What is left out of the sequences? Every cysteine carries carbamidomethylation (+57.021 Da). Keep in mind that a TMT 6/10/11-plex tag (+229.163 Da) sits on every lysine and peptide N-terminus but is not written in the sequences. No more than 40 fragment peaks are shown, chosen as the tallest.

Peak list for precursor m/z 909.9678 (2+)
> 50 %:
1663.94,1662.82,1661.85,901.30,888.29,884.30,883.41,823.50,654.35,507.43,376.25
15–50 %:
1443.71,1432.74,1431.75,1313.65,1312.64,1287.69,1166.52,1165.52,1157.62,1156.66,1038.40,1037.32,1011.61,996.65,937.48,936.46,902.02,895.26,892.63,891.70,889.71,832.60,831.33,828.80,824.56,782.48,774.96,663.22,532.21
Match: SAGSMCITQFMK
Estimated probability: 0.99
PTMs: only the fixed ones
Elemental formula: C72[13C]8H133N17[15N]2O22S3
Calculated mass: 1817.9244 Da
Intensity explained: 57%
Bonds covered: 9 of 11
Peak identities:
883.41	y5
901.30	p-18^2+
654.35	y3
823.50	b6
376.25	y1
507.43	y2
1165.52	b9
936.46	b7
1312.64	b10
1431.75	y10
1443.71	b11
1156.66	y7
937.48	b7 isotope
532.21	b4
1313.65	b10 isotope
782.48	y4
824.56	b6 isotope
663.22	b5
1287.69	y8
1432.74	y10 isotope
1166.52	b9 isotope
996.65	y6

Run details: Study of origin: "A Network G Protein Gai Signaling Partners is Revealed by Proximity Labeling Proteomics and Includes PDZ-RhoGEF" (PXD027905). Sampled organism(s): Homo sapiens. The digestion used trypsin. Instrument used: Orbitrap Fusion. Fragmentation used: CID. Fragment masses are of low resolution, good to about 0.5 m/z.